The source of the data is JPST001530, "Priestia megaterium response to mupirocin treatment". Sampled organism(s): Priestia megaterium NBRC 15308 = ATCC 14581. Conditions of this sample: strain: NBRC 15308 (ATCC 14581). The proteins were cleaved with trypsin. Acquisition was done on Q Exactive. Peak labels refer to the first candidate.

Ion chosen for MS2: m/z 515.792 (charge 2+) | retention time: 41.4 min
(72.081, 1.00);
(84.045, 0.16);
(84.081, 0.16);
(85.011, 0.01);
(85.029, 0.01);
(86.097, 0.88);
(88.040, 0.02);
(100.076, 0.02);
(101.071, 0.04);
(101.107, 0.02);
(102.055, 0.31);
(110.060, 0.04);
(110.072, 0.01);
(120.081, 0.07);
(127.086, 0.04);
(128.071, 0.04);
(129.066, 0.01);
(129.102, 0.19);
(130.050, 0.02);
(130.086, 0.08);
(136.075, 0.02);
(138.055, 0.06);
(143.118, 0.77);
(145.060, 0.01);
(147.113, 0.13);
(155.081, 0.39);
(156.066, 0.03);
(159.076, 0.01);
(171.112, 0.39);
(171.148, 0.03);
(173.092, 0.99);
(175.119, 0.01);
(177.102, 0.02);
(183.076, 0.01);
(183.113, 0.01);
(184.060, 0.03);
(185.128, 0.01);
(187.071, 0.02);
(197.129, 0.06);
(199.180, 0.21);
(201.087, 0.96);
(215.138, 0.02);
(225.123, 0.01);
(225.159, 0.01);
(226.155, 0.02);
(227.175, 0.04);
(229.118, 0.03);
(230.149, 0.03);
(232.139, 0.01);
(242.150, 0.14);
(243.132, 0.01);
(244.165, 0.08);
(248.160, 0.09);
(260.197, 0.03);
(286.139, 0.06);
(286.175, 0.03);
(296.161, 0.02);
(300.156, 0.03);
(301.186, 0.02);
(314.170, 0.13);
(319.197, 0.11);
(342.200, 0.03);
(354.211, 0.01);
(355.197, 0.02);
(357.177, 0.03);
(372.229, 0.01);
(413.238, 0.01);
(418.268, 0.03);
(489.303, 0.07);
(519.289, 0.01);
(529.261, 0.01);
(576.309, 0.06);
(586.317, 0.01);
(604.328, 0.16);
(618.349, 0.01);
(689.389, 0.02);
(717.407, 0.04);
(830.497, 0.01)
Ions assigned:
- 72.081: imm V
- 84.045: imm E-H2O
- 84.081: imm K-NH3
- 86.097: imm L/I
- 88.040: imm D
- 101.107: imm K
- 102.055: imm E
- 129.102: y1-H2O+
- 130.086: y1-NH3+
- 143.118: internal AV-CO
- 147.113: y1+
- 159.076: internal DA-CO
- 171.112: internal AV
- 173.092: a2+
- 183.076: b2-H2O+
- 187.071: internal DA
- 199.180: internal LI-CO
- 201.087: b2+
- 215.138: internal EL-CO
- 225.123: internal EL-H2O
- 227.175: internal LI
- 229.118: internal ID
- 230.149: y2-H2O+
- 242.150: internal AVA
- 243.132: internal EL
- 248.160: y2+
- 286.139: internal DAV
- 286.175: a3+
- 296.161: b3-H2O+
- 300.156: internal IDA
- 301.186: y3-H2O+
- 314.170: b3+
- 319.197: y3+
- 342.200: internal LID
- 357.177: internal DAVA
- 413.238: internal LIDA
- 418.268: y4+
- 489.303: y5+
- 586.317: y6-H2O+
- 604.328: y6+
- 717.407: y7+
- 830.497: y8+
Suggested sequence: AELIDAVATK
Est. probability: 99%
Elemental formula: C45H79N11O16; Matched intensity: 85%; Bond coverage: 8 of 9; Precursor neutral mass: 1029.569 Da